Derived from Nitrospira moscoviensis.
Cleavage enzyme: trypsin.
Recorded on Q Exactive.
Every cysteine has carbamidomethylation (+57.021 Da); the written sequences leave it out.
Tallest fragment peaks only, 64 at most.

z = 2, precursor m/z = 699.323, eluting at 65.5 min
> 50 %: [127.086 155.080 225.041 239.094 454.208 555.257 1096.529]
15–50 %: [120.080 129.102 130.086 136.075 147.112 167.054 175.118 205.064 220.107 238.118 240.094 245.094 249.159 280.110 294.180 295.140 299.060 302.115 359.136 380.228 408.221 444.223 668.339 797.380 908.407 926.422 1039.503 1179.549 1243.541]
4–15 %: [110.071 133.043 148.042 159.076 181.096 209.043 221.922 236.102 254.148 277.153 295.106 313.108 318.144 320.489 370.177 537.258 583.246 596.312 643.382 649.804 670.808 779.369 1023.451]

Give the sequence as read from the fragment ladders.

The 2+ precursor at m/z 699.323 corresponds to a neutral mass of 1396.631 Da.

y series read C-terminus first; origin at water plus a proton (19.018):
y1 147.112: +128.094 = K
y2 294.180: +147.068 = F
y3 454.208: +160.028 = C(+57.02)
y4 555.257: +101.049 = T
y5 668.339: +113.082 = L/I
y6 797.380: +129.041 = E
y7 926.422: +129.042 = E
y8 1039.503: +113.081 = L/I
y9 1096.529: +57.026 = G
Taking the last y ion from MH+ leaves 301.11 = a mass that would fit D + W

b series, N-terminal residue first, counted from a proton (1.007):
b2 155.080: +154.073 = a mass that would fit G + P
b3 302.115: +147.035 = M(+15.99)
b4 359.136: +57.021 = G

From these steps alone: (154.073 Da)M(ox)GLEELTCFK. Mass does not tell L from I, so L stands for either.

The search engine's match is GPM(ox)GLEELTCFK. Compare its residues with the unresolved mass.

The gap of 154.073 is GP, calculated 154.074.
Peptide mass: 1396.637 Da (calculated).

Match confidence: 99%
Ions assigned: 147.112 is y1+ +K; 294.180 is y2+ +F; 454.208 is y3+ +C; 555.257 is y4+ +T; 668.339 is y5+ +L; 797.380 is y6+ +E; 926.422 is y7+ +E; 1039.503 is y8+ +L; 1096.529 is y9+ +G; 670.808 is y11++ +PM(ox); 155.080 is b2+ +GP; 302.115 is b3+ +M(ox); 359.136 is b4+ +G; 129.102 is y1-H2O+; 130.086 is y1-NH3+; 277.153 is y2-NH3+; 779.369 is y6-H2O+; 908.407 is y7-H2O+; 238.118 is b3-CH4SO+; 295.140 is b4-CH4SO+; 408.221 is b5-CH4SO+; 583.246 is b6-H2O+; 127.086 is a2+; 205.064 is internal M(ox)G; 245.094 is internal PM(ox); 318.144 is internal M(ox)GL; 120.080 is imm. F; 133.043 is imm. C(cam)